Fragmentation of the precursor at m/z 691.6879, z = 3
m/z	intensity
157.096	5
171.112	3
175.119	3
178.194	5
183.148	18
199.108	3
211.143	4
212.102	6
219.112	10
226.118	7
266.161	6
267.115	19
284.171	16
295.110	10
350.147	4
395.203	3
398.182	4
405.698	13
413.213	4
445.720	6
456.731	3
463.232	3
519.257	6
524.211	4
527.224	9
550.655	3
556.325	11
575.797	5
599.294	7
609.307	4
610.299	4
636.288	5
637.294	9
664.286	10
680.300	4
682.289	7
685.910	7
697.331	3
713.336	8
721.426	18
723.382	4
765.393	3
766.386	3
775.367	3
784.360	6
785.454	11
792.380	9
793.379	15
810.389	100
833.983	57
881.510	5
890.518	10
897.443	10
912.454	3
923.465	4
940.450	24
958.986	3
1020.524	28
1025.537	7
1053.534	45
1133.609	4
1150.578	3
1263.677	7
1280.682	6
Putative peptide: no reliable match
Observed mass: 2072.042 Da

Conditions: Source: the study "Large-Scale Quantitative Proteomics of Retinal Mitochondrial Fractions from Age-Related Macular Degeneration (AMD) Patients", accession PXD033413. Sample from Homo sapiens. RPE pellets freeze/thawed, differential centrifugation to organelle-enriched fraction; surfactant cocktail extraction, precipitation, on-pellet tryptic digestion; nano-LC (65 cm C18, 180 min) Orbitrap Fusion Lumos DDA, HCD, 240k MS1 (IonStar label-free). Protease for the digest: trypsin. Instrument = Orbitrap Fusion Lumos.